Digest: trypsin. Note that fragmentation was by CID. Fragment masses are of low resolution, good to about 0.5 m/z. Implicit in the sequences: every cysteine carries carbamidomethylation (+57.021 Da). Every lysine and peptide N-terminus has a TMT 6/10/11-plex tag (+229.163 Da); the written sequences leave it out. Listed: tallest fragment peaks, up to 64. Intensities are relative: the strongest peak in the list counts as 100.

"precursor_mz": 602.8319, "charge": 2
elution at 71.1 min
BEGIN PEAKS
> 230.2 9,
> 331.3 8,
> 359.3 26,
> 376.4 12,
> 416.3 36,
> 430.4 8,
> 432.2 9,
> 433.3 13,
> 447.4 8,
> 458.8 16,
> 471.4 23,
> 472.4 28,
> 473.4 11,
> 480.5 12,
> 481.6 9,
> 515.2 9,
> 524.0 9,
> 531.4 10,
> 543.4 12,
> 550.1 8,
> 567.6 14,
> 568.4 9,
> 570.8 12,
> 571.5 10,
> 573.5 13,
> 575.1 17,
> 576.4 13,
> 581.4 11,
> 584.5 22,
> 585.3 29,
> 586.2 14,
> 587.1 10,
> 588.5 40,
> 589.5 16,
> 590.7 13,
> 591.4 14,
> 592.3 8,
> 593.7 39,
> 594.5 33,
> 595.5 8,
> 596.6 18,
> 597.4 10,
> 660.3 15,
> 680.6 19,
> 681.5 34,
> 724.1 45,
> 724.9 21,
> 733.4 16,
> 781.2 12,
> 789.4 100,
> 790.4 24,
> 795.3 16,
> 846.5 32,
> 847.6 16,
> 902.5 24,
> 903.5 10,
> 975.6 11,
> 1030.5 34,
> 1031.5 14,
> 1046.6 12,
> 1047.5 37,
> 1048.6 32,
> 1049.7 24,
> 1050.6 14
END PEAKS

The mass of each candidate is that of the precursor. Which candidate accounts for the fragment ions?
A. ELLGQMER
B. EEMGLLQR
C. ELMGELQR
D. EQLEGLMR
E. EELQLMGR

Option C.

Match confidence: secure
Fragment matches:
ion	m/z
b5	789.4
precursor-H2O++	593.7
y3	416.3
b7	1030.5
y7	846.5
b3-H2O or y5-NH3	585.3
b2	472.4
b1	359.3
b5 isotope	790.4
b6	902.5
y6	733.4
y7 isotope	847.6
b4	660.3
b7 isotope	1031.5
b2 isotope	473.4
b6 isotope	903.5
a1	331.3